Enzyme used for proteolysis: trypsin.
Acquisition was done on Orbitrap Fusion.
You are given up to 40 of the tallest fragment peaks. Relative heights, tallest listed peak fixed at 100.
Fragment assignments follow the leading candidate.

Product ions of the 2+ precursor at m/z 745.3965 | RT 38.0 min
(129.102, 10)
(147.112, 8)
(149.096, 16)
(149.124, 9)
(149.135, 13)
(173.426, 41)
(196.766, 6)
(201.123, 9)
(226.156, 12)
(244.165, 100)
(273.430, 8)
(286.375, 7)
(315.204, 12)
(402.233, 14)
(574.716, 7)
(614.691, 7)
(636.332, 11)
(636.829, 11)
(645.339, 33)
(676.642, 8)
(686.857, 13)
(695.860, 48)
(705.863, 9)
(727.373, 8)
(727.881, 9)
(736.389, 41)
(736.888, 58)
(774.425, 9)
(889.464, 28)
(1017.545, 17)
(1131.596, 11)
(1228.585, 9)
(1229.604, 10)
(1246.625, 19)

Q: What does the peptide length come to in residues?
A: Residue count: 15.

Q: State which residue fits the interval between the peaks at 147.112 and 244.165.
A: The match is proline (P): gap 97.053, residue mass 97.053.

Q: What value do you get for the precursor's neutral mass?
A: Applying (m/z − 1.00728) × 2 yields 1488.778 Da.

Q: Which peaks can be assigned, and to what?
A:
ion	m/z
y1 +K	147.112
y2 +P	244.165
y3 +A	315.204
y4 +S	402.233
y8	774.425
y9 +D	889.464
y10 +K	1017.545
y11 +N	1131.596
y13 2+ +GT	645.339
y14 2+ +T	695.860
b2 +VT	201.123
b13	1246.625
y1-H2O	129.102
y2-H2O	226.156
y13-H2O 2+	636.332
y13-NH3 2+	636.829
y14-H2O 2+	686.857
b13-NH3	1229.604
parent-H2O 2+	736.389
parent-NH3 2+	736.888

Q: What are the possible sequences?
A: VTGTNKDTSLASAPK (0.99)

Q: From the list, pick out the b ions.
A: b2 and b13.

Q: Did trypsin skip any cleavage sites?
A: Missed cleavages: 1; C-terminal to K6.

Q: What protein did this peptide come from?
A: Protein translocase subunit SecA (secA, A0A3E2V460, Enterocloster citroniae), residues 814 to 828 (not unique: other genes encoding it, 1).